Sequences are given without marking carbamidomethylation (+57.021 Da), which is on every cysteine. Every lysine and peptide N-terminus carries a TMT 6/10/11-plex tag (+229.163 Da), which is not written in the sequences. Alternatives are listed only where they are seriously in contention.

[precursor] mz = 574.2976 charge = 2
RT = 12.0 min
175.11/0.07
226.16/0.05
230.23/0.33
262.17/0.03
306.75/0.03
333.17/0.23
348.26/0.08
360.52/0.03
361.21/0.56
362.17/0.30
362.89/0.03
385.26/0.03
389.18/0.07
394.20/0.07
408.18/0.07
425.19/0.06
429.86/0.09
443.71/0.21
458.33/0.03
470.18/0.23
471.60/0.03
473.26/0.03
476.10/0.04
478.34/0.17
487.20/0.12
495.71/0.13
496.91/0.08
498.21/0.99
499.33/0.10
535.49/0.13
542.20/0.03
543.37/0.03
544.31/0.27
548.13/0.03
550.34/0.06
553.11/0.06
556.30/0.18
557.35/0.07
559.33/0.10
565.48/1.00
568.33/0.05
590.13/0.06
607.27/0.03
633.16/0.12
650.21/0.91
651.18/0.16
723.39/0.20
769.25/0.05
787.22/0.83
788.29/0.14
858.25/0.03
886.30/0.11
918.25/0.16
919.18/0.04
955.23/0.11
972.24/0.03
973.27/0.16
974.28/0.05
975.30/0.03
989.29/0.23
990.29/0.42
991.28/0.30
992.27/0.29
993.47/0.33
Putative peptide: MHPQYSR
Match confidence: 98%
Close rivals: none close
Mods: only the fixed ones
Elemental formula: C47[13C]4H79N14[15N]O13S
Calculated mass: 1146.5807 Da
Precursor mass error: -0.0 ppm
Explained intensity: 59%
Bond coverage: 6 of 6
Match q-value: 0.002
Order not fixed by the main ion series: none
Peaks accounted for:
175.11/0.07 = y1
226.16/0.05 = unassigned
230.23/0.33 = unassigned
262.17/0.03 = y2
306.75/0.03 = unassigned
333.17/0.23 = a1
348.26/0.08 = unassigned
360.52/0.03 = unassigned
361.21/0.56 = b1
362.17/0.30 = unassigned
362.89/0.03 = unassigned
385.26/0.03 = unassigned
389.18/0.07 = unassigned
394.20/0.07 = y6(2+)
408.18/0.07 = y3-NH3
425.19/0.06 = y3
429.86/0.09 = unassigned
443.71/0.21 = b5(2+)
458.33/0.03 = unassigned
470.18/0.23 = a2
471.60/0.03 = unassigned
473.26/0.03 = unassigned
476.10/0.04 = unassigned
478.34/0.17 = unassigned
487.20/0.12 = b6(2+)
495.71/0.13 = unassigned
496.91/0.08 = unassigned
498.21/0.99 = b2
499.33/0.10 = b2 iso1
535.49/0.13 = unassigned
542.20/0.03 = unassigned
543.37/0.03 = unassigned
544.31/0.27 = unassigned
548.13/0.03 = unassigned
550.34/0.06 = unassigned
553.11/0.06 = y4
556.30/0.18 = unassigned
557.35/0.07 = unassigned
559.33/0.10 = unassigned
565.48/1.00 = p-H2O(2+)
568.33/0.05 = unassigned
590.13/0.06 = unassigned
607.27/0.03 = unassigned
633.16/0.12 = y5-NH3
650.21/0.91 = y5
651.18/0.16 = y5 iso1
723.39/0.20 = b4
769.25/0.05 = y6-H2O
787.22/0.83 = y6
788.29/0.14 = y6 iso1
858.25/0.03 = unassigned
886.30/0.11 = b5
918.25/0.16 = unassigned
919.18/0.04 = unassigned
955.23/0.11 = unassigned
972.24/0.03 = unassigned
973.27/0.16 = b6
974.28/0.05 = b6 iso1
975.30/0.03 = unassigned
989.29/0.23 = unassigned
990.29/0.42 = unassigned
991.28/0.30 = unassigned
992.27/0.29 = unassigned
993.47/0.33 = unassigned

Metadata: The biological source of the sample is Mus musculus. Proteolysis: trypsin. Spectra were acquired by CID fragmentation. Fragment tolerance: 0.5 m/z.